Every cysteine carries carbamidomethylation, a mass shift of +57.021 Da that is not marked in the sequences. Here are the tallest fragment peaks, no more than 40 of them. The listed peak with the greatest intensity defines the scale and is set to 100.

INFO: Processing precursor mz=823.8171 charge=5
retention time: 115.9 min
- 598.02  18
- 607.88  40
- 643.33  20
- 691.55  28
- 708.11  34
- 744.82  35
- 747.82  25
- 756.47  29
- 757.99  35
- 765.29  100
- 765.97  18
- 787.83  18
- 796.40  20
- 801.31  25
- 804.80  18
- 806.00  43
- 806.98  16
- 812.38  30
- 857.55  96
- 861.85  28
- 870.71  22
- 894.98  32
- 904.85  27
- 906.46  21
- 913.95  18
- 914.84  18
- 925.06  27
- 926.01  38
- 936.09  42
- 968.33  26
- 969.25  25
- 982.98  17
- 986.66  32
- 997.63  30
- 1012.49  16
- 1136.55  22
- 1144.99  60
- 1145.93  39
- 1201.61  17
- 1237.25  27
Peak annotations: {"y11++": 607.88, "y12++ +A": 643.33, "y13++ +E": 708.11, "y16++ +ALD": 857.55, "y17++ +I": 913.95, "b9": 968.33, "b17++": 986.66, "b20++ +TSE": 1144.99, "b22++ +IA": 1237.25, "b21++ or y22-H2O++": 1201.61}
Proposed peptide: LEEVSPDVVSQVLHYLYTSEIALDEASVQDLFAAAHR (very likely, 90%)
PTMs: none
Formula: C184H284N46O61
Theoretical neutral mass: 4114.0535 Da
Bond coverage: 8 of 36
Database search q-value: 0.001

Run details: The peptides come from proteins digested with trypsin. MS/MS fragmentation: CID. MS2 resolution: low (0.5 m/z tolerance).